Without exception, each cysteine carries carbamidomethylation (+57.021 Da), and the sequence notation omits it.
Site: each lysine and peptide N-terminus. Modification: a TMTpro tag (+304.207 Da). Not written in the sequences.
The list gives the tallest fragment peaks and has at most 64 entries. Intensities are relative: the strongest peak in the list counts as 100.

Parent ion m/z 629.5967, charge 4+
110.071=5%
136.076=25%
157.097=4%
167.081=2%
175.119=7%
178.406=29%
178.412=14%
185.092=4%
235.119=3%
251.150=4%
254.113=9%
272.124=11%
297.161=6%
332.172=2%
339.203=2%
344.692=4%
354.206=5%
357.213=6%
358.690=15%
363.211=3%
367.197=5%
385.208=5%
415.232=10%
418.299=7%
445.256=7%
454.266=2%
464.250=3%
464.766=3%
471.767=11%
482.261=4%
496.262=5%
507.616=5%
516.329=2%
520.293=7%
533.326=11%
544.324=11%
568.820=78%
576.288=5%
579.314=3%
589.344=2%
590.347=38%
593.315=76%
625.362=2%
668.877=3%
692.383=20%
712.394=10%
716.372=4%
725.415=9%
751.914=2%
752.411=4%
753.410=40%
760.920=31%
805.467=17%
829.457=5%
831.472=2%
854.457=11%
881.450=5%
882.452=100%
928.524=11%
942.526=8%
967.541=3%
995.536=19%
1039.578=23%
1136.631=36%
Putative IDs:
1. LDGYELPSSLPPHLVPPSHR - 99%
Modifications: only the fixed ones | Elemental formula: C109[13C]7H180N28[15N]2O32 | Calculated mass: 2514.3555 Da | Precursor mass error: +0.9 ppm | Matched intensity: 84% | Backbone bonds with an ion: 17 of 19 | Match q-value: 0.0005 | Protein's organism: Homo sapiens | Order not fixed by the main ion series: P17-H19
Matched peaks: 175.119 (y1 +R); 496.262 (y4 +PSH); 593.315 (y5 +P); 297.161 (y5^2+); 692.383 (y6 +V); 805.467 (y7 +L); 942.526 (y8 +H); 471.767 (y8^2+); 1039.578 (y9 +P); 520.293 (y9^2+); 1136.631 (y10 +P); 568.820 (y10^2+); 625.362 (y11^2+ +L); 668.877 (y12^2+ +S); 712.394 (y13^2+ +S); 760.920 (y14^2+ +P); 507.616 (y14^3+); 482.261 (y17^4+ +YEL); 418.299 (b1 +L); 533.326 (b2 +D); 590.347 (b3 +G); 753.410 (b4 +Y); 882.452 (b5 +E); 995.536 (b6 +L); 576.288 (y5-17); 751.914 (y14-18^2+); 752.411 (y14-17^2+); 725.415 (a4); 854.457 (a5); 967.541 (a6); 157.097 (internal-PS-28); 167.081 (internal-PS-18); 185.092 (internal-PS); 235.119 (internal-PH); 251.150 (internal-HL); 254.113 (internal-PSS-18); 272.124 (internal-PSS); 332.172 (internal-PPH); 385.208 (internal-LPSS); 445.256 (internal-LPPH); 544.324 (internal-PPHLV); 579.314 (internal-PSSLPP); 110.071 (Imm-H); 136.076 (Imm-Y)

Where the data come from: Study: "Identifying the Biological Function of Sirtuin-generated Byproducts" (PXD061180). The sample was sourced from Homo sapiens. Experimental condition: strain: HCT116; material: cell lysate; extract: soluble fraction after 48-58 °C heat gradient; multiplexed treatments: water control, O-acetyl-ADP-ribose, ADP-ribose, nicotinamide, NAD, AMP (1 mM each). Peptides were generated by digestion with trypsin. Fragment spectra were generated by HCD and measured on Orbitrap Fusion Lumos.